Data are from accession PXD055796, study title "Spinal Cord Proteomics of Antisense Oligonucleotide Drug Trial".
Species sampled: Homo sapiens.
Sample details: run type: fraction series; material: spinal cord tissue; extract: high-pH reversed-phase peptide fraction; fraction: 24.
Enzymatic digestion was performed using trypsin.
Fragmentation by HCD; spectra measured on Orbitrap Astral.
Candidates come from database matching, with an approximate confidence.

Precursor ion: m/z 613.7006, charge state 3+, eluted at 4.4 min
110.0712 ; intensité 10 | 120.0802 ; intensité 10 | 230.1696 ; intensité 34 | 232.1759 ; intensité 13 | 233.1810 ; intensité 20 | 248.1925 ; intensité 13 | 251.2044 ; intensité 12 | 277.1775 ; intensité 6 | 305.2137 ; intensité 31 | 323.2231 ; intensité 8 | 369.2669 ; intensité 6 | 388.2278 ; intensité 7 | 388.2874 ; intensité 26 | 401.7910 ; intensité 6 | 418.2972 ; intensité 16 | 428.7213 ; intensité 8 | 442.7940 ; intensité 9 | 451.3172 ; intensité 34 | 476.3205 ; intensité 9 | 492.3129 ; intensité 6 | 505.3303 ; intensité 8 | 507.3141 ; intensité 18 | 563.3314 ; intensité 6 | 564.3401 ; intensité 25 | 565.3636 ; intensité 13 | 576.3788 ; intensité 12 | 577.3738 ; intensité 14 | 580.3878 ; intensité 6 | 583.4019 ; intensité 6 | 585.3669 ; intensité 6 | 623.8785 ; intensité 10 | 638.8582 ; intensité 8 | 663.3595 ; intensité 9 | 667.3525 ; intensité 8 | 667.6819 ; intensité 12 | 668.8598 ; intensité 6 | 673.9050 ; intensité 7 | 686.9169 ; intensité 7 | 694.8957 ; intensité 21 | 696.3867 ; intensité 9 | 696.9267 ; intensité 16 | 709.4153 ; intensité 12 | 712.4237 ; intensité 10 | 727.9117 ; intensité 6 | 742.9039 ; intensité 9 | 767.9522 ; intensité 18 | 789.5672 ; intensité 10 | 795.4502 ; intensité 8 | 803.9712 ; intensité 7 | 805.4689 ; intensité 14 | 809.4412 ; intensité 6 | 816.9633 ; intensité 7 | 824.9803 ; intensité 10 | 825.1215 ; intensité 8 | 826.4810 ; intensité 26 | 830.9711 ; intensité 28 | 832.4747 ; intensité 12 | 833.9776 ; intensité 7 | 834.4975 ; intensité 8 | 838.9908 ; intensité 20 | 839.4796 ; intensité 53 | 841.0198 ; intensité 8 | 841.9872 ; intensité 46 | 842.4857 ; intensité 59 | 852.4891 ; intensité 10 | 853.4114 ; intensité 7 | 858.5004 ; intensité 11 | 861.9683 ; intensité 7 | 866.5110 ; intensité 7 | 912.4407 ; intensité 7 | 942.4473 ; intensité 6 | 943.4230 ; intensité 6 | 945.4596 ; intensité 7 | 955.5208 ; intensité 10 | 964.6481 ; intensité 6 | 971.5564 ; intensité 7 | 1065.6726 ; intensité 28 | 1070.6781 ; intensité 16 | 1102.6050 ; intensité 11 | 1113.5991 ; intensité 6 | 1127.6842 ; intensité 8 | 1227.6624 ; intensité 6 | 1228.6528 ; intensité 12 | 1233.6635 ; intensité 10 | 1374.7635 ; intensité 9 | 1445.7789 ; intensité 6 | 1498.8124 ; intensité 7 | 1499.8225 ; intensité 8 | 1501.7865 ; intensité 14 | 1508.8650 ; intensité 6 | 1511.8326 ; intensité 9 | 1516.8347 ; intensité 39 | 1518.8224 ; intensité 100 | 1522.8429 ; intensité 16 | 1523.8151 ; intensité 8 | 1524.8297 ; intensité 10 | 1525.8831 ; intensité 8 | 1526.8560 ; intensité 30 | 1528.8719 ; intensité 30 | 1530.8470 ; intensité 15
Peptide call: [TMTpro]-K[TMTpro]NFEFNK[TMTpro]
Certainty: 85%
Mods: a TMTpro tag on the N-terminus, a TMTpro tag on K1 and a TMTpro tag on K7 | Molecular formula: C67[13C]21H138N14[15N]6O21 | Theoretical neutral mass: 1838.0872 Da | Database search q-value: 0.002 | Protein: Dedicator of cytokinesis protein 10 (DOCK10, Q96BY6) | Position in protein: 1593-1599 | Organism: Homo sapiens
Assignments:
451.32	y(1)
565.36	y(2)
712.42	y(3)
1102.61	y(6)
369.27	b(1)^2
1127.68	b(4)
564.34	b(4)^2
694.90	b(6)^2
120.08	imm. F
305.21	tag ion